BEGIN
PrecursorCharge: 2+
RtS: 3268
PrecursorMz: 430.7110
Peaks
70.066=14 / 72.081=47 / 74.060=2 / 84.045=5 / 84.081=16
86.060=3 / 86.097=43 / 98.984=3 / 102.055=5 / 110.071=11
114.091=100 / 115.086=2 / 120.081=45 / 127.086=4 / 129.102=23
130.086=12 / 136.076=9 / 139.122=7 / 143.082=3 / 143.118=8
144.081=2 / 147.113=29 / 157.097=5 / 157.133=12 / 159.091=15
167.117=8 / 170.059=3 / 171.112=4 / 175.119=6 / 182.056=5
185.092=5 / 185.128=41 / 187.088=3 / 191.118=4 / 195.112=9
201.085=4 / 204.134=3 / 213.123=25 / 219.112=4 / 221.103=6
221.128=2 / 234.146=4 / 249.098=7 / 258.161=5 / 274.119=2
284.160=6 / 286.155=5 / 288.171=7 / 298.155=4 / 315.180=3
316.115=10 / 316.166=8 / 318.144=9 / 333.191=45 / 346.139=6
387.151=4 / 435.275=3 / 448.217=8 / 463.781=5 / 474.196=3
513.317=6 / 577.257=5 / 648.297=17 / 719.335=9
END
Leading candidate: (+42.01)-VAAEDWK
Conf.: 90%
Molecular formula: C39H57N9O13
Calculated monoisotopic mass: 859.4076 Da
Mass error: -0.2 ppm
Intensity explained: 61%
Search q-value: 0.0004
Order not fixed by the main ion series: none
Peak assignments: 72.081: immonium V | 84.045: immonium E-H2O | 84.081: immonium K-NH3 | 102.055: immonium E | 114.091: a1 | 115.086: internal AA-CO | 129.102: y1-H2O | 130.086: y1-NH3 | 143.082: internal AA | 147.113: y1 | 159.091: immonium W | 185.128: a2 | 195.112: b2-H2O | 201.085: internal AE | 213.123: b2 | 284.160: b3 | 315.180: y2-H2O | 316.115: internal AED | 316.166: y2-NH3 | 333.191: y2 | 387.151: internal AAED | 448.217: y3 | 577.257: y4 | 648.297: y5 | 719.335: y6

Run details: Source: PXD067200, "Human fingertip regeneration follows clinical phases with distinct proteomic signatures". This sample is of Homo sapiens origin. The sample: material: wound fluid; clinical group: fingertip amputation wound; treatment: silicone finger cap. The proteins underwent trypsin digestion. For these measurements the instrument was Q Exactive HF.